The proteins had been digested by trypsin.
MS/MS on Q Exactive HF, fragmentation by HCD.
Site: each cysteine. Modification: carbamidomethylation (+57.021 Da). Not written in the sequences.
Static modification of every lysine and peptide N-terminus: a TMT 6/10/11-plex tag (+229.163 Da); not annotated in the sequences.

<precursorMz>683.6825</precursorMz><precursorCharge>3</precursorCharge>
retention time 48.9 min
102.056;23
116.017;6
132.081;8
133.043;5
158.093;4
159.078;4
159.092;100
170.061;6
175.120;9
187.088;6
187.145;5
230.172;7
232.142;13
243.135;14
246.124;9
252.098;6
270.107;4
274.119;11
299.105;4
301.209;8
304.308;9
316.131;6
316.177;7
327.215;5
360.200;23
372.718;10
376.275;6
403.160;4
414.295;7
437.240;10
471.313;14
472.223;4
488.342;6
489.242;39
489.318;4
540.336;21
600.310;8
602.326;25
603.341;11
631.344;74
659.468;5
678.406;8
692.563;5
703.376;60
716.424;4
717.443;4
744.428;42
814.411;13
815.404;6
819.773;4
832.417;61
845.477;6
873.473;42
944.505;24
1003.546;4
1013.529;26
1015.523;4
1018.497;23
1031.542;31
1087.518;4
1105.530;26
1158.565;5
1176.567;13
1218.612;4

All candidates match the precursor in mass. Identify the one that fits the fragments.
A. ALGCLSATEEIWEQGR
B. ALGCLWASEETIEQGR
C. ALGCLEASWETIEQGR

C

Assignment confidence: firm, 99%
Annotation: 159.09 = immonium W | 631.34 = b_4+ | 832.42 = y_7+ | 703.38 = y_6+ | 744.43 = b_5+ | 873.47 = b_6+ | 489.24 = y_4+ | 1031.54 = b_8+ | 1013.53 = b_8-H2O+ | 1105.53 = y_9+ | 602.33 = y_5+ | 944.51 = b_7+ | 102.06 = immonium E | 1018.50 = y_8+ | 360.20 = y_3+ | 471.31 = b_3+ | 243.14 = int(LE) | 232.14 = y_2+ | 1176.57 = y_10+ | 814.41 = y_7-H2O+ | 274.12 = int(SW) | 175.12 = y_1+ | 246.12 = int(SW-CO) | 301.21 = b_1+ | 230.17 = whole tag | 414.30 = b_2+ | 845.48 = a_6+ | 316.13 = int(WE) | 133.04 = immonium C(cam) | 1158.57 = y_10-H2O+ | 403.16 = int(SWE) | 158.09 = y_1-NH3+ | 159.08 = int(AS) | 1087.52 = y_9-H2O+ | 1003.55 = a_8+